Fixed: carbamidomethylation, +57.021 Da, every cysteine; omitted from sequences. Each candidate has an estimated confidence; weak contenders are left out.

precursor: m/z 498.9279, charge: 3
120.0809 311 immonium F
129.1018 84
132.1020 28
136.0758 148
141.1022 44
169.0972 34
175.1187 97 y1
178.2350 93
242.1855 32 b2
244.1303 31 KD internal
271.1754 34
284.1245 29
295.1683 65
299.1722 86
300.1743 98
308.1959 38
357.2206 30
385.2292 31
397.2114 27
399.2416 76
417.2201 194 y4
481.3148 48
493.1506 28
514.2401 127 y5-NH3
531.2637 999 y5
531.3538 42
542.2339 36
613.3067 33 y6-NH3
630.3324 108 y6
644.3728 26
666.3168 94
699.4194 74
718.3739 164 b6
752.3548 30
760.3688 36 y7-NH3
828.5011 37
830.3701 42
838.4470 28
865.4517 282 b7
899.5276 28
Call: LKDVFDFVNGQGR (confident)
Mods: none
Formula: C67H103N19O20
Mass error: -0.5 ppm
Backbone bonds with an ion: 6 of 12
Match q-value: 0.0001
From protein: Leukotriene A-4 hydrolase isoform X1 (LOC113504874, A0A7E5WQX7)
Taxon: Trichoplusia ni

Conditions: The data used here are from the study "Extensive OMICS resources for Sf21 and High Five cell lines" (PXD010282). Organisms in this study: Spodoptera frugiperda and Trichoplusia ni. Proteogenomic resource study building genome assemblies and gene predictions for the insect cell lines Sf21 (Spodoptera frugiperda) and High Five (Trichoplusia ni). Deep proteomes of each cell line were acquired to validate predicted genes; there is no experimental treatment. Sample conditions: strain: High Five; material: cells; extract: tryptic peptides, high pH reversed-phase prefractionated; method: MaxQuant Andromeda peak list, HCD FTMS. The protease used was trypsin. Note that fragments of known charge are reported as if singly charged.